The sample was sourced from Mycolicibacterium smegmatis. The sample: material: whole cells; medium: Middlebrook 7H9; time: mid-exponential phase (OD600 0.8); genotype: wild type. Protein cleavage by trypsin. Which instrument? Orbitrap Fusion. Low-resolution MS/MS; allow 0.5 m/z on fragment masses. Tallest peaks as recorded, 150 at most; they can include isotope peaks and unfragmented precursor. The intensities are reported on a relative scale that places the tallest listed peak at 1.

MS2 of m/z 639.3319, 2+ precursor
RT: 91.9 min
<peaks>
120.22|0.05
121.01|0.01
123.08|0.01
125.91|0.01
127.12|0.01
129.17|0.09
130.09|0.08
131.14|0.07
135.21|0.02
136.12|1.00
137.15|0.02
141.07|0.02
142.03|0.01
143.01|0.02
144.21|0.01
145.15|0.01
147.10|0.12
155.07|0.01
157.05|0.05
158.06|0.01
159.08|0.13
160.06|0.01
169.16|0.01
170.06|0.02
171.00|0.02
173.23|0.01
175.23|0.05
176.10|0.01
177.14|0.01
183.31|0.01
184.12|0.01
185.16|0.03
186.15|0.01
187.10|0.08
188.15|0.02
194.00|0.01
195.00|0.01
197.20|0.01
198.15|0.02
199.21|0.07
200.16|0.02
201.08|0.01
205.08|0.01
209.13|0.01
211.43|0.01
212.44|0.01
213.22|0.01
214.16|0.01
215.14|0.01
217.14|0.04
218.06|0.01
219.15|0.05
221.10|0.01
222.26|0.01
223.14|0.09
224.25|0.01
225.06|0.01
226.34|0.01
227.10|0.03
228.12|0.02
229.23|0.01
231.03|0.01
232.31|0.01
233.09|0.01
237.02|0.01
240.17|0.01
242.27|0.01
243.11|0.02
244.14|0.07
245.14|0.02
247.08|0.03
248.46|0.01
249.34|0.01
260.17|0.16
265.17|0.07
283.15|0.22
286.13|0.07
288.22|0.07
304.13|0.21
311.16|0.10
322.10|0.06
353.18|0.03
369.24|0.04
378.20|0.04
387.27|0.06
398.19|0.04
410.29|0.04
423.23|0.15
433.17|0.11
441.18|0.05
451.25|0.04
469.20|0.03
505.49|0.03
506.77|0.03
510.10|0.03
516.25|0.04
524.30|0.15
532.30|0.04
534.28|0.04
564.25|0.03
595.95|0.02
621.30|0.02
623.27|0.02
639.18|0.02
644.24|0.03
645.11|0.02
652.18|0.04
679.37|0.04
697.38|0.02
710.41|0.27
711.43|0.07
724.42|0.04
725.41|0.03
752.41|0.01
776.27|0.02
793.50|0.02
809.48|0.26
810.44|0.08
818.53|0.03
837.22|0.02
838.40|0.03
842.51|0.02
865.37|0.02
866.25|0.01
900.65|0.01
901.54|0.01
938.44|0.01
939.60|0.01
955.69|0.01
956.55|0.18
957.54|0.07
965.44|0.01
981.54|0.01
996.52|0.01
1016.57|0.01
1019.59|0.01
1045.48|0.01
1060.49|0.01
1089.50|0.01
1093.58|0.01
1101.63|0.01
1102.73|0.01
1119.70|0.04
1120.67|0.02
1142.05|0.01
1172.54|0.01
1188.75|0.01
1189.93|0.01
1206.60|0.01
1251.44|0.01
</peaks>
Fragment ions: 136.12 = Imm-Y; 710.41 = y5; 809.48 = y6; 304.13 = b3-H2O; 956.55 = y7; 260.17 = y2; 423.23 = y3; 524.30 = y4; 147.10 = y1; 129.17 = y1-H2O; 810.44 = y6 isotope; 711.43 = y5 isotope; 957.54 = y7 isotope; 322.10 = b3; 441.18 = a4; 120.22 = Imm-F; 1119.70 = y8; 451.25 = b4-H2O; 469.20 = b4; 243.11 = y2-NH3; 1120.67 = y8 isotope
Possible peptides:
  ASYFVWTYLK, confident, 99%
Elemental formula: C65H88N12O15; Calculated monoisotopic mass: 1276.6492 Da; Mass error: +0.0 ppm; Backbone bonds with an ion: 8 of 9; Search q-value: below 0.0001; From protein: CoA binding domain protein (MSMEI_0231, I7FVU5); Protein positions: 29-38; Organism: Mycolicibacterium smegmatis; Order not shown by the fragments: A1-S2